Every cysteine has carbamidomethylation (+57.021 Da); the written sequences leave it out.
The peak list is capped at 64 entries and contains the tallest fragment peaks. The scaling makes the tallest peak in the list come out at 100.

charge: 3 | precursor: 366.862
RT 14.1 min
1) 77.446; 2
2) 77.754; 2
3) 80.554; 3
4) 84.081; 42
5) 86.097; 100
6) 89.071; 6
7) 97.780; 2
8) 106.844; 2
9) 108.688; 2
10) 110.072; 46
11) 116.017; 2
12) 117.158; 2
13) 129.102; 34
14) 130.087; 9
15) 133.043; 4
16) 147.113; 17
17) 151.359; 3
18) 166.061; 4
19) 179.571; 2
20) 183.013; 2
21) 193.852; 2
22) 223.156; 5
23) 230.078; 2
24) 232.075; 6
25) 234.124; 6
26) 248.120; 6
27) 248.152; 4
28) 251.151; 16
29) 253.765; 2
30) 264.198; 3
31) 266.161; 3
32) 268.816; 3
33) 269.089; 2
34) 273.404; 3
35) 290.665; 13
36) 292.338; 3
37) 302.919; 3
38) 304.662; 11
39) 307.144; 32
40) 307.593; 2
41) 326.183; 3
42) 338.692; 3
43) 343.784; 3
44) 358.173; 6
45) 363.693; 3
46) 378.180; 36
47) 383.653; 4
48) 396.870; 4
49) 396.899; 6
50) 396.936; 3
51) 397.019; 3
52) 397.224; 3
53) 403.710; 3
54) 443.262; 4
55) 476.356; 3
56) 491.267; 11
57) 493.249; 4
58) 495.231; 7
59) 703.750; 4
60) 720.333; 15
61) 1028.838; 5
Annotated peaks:
- 147.113: y(1)
- 307.144: y(2)
- 378.180: y(3)
- 491.267: y(4)
- 720.333: y(6)
- 493.249: y(8)++
- 251.151: b(2)
- 304.662: b(5)++
- 129.102: y(1)-H2O
- 130.087: y(1)-NH3
- 223.156: a(2)
- 230.078: internal ND
- 232.075: internal AC
- 266.161: internal HK
- 358.173: internal KND
- 495.231: internal HKND
- 84.081: K-NH3 immonium
- 86.097: L/I immonium
- 110.072: H immonium
- 133.043: C(cam) immonium
Candidate peptides:
* LHKNDLACK, probability 99%
Formula: C46H79N15O14S
Theoretical neutral mass: 1097.5652 Da
Bond coverage: 7 of 8
From protein: Acetyltransferase, GNAT family (FUT82_06915, A0A0B7H1L2)
Position in protein: 10-18
Stretches of unproven order: N4-D5

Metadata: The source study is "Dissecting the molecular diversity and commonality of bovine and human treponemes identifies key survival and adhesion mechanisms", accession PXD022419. The sample: organism: Treponema phagedenis; material: cell pellet. Digestion of the proteins employed trypsin. The data come from Q Exactive.